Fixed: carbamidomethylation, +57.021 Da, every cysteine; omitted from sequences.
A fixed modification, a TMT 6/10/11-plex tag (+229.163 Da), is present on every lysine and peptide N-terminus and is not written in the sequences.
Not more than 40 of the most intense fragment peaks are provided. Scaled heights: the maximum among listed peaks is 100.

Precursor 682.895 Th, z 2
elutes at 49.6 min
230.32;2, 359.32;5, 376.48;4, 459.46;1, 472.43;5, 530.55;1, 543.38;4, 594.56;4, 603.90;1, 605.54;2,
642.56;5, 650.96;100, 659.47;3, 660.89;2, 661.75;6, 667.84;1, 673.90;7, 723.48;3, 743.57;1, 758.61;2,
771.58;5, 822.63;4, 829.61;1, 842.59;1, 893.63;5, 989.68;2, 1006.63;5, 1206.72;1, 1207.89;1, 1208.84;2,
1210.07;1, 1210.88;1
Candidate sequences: {"ELAVEAM[Oxidation]K": 0.99}
PTMs: oxidation on M7
Calculated mass: 1363.7787 Da
Backbone bonds with an ion: 7 of 7
Protein match: Filamin-binding LIM protein 1 (Fblim1, Q71FD7)
Taxon: Mus musculus
Neutral mass: 1363.775 Da
Ions assigned:
  376.48 y1
  594.56 y3
  723.48 y4
  822.63 y5
  893.63 y6
  1006.63 y7
  359.32 b1
  472.43 b2
  543.38 b3
  642.56 b4
  771.58 b5
  842.59 b6
  673.90 precursor-18(2+)

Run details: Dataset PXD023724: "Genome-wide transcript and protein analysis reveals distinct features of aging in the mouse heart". The origin of the sample is Mus musculus. The sample: strain: Diversity Outbred; material: heart; mixed in run: 10 mice of ages 6, 12 and 18 months, both sexes. Digested with trypsin. For these measurements the instrument was Orbitrap Fusion and fragmentation was done by CID. Fragment masses are of low resolution, good to about 0.5 m/z.